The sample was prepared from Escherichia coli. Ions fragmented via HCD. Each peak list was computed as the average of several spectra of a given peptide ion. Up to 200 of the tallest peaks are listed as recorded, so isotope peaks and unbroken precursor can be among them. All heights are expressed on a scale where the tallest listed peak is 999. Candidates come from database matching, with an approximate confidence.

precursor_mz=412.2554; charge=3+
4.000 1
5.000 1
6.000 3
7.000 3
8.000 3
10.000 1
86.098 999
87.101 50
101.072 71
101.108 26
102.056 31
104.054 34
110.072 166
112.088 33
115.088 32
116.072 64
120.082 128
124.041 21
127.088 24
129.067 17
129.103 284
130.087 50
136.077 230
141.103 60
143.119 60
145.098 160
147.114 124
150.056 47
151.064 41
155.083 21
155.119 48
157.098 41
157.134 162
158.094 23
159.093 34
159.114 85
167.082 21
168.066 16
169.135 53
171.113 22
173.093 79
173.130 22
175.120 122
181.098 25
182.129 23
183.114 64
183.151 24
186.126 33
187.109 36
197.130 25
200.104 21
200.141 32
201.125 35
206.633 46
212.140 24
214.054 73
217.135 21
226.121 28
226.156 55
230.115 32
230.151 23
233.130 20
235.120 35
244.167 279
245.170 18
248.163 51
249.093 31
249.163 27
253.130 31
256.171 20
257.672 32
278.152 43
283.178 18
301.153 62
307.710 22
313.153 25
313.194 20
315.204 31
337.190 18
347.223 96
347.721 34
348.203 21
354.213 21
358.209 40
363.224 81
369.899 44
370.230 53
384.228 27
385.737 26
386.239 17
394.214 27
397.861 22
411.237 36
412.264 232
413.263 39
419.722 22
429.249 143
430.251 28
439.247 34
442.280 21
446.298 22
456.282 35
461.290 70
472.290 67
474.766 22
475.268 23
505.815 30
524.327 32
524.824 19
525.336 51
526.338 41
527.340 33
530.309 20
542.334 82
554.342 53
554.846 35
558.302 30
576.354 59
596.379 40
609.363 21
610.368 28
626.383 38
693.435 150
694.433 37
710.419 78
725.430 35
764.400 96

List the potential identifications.
KTQAIPALPAPK, 99%

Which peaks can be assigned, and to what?
- Imm-L/I, 86.098
- Imm-L/I 13C, 87.101
- Imm-Q, 101.072
- a_1, 101.108
- y_1-H2O, 129.103
- y_1-NH3, 130.087
- y_1, 147.114
- y_4^2, 206.633
- b_2-H2O, 212.140
- y_2-H2O, 226.156
- b_2, 230.151
- y_2, 244.167
- y_2 13C, 245.170
- TQA internal, 301.153
- QAI internal, 313.194
- y_3, 315.204
- y_7^2, 347.223
- y_7^2 13C, 347.721
- b_3, 358.209
- precursor^3, 412.264
- b_4, 429.249
- b_4 13C, 430.251
- b_5-H2O, 524.327
- b_5, 542.334
- y_6, 596.379
- y_7, 693.435
- y_7 13C, 694.433
- b_7, 710.419

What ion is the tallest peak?
m/z 86.098 represents Imm-L/I, namely the immonium ion of leucine or isoleucine.

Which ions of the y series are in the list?
y1, y2, y3, y4, y6 and y7.

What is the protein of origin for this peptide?
Ribosomal RNA small subunit methyltransferase F (rsmF, P76273), residues 310 to 321.

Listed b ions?
b2, b3, b4, b5 and b7.